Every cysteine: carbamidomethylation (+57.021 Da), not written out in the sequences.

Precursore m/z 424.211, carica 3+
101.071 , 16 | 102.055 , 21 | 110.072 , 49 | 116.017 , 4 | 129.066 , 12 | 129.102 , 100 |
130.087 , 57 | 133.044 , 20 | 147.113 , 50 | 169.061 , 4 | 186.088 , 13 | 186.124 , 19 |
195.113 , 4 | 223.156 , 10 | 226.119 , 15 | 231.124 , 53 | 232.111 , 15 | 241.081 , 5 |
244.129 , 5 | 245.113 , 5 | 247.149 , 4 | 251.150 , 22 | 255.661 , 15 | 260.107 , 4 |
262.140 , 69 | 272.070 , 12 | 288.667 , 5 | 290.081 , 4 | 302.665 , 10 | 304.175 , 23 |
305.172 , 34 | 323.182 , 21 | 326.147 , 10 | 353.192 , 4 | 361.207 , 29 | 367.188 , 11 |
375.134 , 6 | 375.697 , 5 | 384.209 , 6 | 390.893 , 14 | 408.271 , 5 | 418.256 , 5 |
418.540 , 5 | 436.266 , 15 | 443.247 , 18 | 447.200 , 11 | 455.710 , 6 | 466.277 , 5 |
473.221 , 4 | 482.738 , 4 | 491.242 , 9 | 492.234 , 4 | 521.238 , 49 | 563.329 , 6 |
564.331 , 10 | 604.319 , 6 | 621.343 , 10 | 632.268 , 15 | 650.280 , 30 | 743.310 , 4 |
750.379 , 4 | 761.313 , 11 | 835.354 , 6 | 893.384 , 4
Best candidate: GKHLGQECVDK (very strong)
Calculated monoisotopic mass: 1269.6136 Da | Matched intensity: 77% | Cleavages seen: 9 of 10 | Observed mass: 1269.611 Da
Peak labels: immonium Q (101.071), immonium E (102.055), immonium H (110.072), y1-H2O (129.102), y1-NH3 (130.087), immonium C(cam) (133.044), y1 (147.113), int GQ (186.088), b2 (186.124), int HL-CO (223.156), int CV-CO (232.111), y2-H2O (244.129), y2-NH3 (245.113), b5²⁺ (247.149), int HL (251.150), int CV (260.107), y2 (262.140), int EC-H2O (272.070), int EC (290.081), b6-NH3²⁺ (302.665), b3-H2O (305.172), b3 (323.182), y3 (361.207), b7-NH3²⁺ (367.188), int CVD (375.134), b7²⁺ (375.697), a4 (408.271), b4-H2O (418.256), p-NH3³⁺ (418.540), b4 (436.266), b8-NH3²⁺ (447.200), b8²⁺ (455.710), y4 (521.238), b6-NH3 (604.319), b6 (621.343), y5-H2O (632.268), y5 (650.280), b7 (750.379), y6-NH3 (761.313), y7 (835.354), b8-NH3 (893.384)

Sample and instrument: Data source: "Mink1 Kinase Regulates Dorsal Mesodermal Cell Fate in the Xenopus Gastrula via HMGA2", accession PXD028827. Organism of origin: Xenopus tropicalis. Experimental condition: material: whole embryo lysate, soluble fraction; genotype: wild type; treatment: uninjected control; time: stage 12. The spectra were recorded on LTQ Orbitrap Elite.